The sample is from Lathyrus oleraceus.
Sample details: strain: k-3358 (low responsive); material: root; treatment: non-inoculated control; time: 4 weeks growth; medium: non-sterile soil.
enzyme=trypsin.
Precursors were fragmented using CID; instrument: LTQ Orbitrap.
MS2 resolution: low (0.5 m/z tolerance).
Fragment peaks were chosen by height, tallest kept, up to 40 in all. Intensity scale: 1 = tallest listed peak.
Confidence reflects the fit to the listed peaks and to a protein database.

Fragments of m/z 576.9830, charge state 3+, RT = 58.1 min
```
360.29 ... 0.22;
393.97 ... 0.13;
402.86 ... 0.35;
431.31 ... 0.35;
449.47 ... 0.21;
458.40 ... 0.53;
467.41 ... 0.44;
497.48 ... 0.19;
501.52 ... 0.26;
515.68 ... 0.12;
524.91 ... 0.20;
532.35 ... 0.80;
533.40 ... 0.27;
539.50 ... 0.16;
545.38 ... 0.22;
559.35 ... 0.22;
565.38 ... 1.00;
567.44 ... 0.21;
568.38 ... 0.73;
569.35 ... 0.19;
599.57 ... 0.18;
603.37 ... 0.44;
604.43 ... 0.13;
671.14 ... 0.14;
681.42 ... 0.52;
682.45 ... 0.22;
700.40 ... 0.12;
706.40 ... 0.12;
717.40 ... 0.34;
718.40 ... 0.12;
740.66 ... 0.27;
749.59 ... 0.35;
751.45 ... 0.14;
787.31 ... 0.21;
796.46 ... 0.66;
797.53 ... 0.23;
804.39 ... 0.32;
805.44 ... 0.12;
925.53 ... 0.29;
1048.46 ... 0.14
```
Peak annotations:
* 360.29 = y3+
* 431.31 = y4+
* 532.35 = y5+
* 603.37 = y6+
* 717.40 = y7+
* 804.39 = y8+
* 402.86 = y8++
* 467.41 = y9++
* 1048.46 = y10+
* 524.91 = y10++
* 449.47 = y13+++
* 568.38 = b6+
* 681.42 = b7+
* 796.46 = b8+
* 925.53 = b9+
* 599.57 = b12++
* 700.40 = y7-NH3+
* 533.40 = y5+ M+1
* 569.35 = b6+ M+1
* 604.43 = y6+ M+1
* 682.45 = b7+ M+1
* 718.40 = y7+ M+1
* 797.53 = b8+ M+1
* 805.44 = y8+ M+1
Peptide: GRGILAIDESNATAGKR
Match confidence: firm, 99%
Other possibilities: nothing close
Modifications: none; Chemical formula: C71H125N25O25; Precursor error: -0.4 ppm; Matched intensity: 64%; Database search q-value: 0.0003; Species: Pisum sativum; Neutral mass: 1727.927 Da; Stretches of unproven order: G1-I4, L5-A6, G15-R17